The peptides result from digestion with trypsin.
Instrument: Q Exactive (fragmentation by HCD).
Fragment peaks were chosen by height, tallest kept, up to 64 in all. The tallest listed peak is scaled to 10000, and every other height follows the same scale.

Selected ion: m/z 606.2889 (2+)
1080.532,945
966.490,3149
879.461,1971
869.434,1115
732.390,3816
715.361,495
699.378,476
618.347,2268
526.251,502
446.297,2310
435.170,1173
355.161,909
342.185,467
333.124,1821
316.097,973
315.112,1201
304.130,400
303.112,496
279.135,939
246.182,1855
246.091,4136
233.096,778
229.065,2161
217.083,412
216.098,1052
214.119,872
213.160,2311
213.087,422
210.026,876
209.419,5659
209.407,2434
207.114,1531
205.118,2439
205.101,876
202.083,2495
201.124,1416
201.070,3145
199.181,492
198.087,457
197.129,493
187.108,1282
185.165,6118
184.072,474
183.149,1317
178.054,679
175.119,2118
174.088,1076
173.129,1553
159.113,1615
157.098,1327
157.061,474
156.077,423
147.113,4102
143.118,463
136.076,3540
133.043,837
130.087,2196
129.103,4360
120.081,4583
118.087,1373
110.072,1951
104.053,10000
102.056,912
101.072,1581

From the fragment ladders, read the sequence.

Precursor: m/z 606.2889; charge: 2+; neutral mass: 1210.563 Da.

y series, read from the C-terminus, starting from water plus a proton (19.018):
y1 147.113: +128.095 = K
y2 246.182: +99.069 = V
y4 446.297: +200.115 = a gap that fits L/I + S, or T + V (order open)
y6 618.347: +172.050 = a gap that fits D + G (order open)
y7 732.390: +114.043 = N
y8 879.461: +147.071 = F
y9 966.490: +87.029 = S
y10 1080.532: +114.042 = N
Step from the final y ion to the whole peptide (MH+): 131.04 = M

Stepping through the b ions from the N-terminus, beginning from a proton (1.007):
b2 246.091: +245.084 = a gap that fits M + N (order open)
b3 333.124: +87.033 = S

These singly charged ions give only part of the sequence: MNSFN<gap 172.050><gap 200.115>VK.

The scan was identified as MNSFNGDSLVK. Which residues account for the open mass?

172.050: GD, 172.048 by calculation
200.115: SL, 200.116 by calculation
Calculated mass 1210.565 Da; observed 1210.563 Da.

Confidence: near certain
Labelled peaks: {"104.053": "Imm-M", "120.081": "Imm-F", "129.103": "y1-H2O+", "130.087": "y1-NH3+", "147.113": "y1+", "173.129": "int(SL-CO)", "174.088": "int(NS-CO)", "184.072": "int(NS-H2O)", "185.165": "int(LV-CO)", "201.124": "int(SL)", "202.083": "int(NS)", "213.160": "int(LV)", "229.065": "b2-NH3+", "246.091": "b2+", "246.182": "y2+", "315.112": "b3-H2O+", "316.097": "b3-NH3+", "333.124": "b3+", "446.297": "y4+", "618.347": "y6+", "715.361": "y7-NH3+", "732.390": "y7+", "879.461": "y8+", "966.490": "y9+", "1080.532": "y10+"}